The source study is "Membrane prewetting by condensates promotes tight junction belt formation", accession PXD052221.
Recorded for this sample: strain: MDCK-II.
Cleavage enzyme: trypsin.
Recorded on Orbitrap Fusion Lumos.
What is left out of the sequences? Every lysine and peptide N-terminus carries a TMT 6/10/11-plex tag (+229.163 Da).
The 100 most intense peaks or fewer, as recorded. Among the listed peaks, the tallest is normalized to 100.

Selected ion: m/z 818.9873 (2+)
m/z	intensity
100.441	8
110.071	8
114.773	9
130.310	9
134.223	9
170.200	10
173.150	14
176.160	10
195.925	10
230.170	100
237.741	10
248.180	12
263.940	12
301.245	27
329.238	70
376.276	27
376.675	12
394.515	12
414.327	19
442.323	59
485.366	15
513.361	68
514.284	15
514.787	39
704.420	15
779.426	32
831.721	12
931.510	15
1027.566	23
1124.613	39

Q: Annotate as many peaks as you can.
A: whole tag at 230.17, a1 at 301.25, b1 at 329.24, y1 at 376.28, a2 at 414.33, b2 at 442.32, a3 at 485.37, b3 at 513.36, y7^2 at 514.28, y4 at 704.42, y7 at 1027.57, y8 at 1124.61

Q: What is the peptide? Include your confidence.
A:
* VLAPPPEEAQK (99%)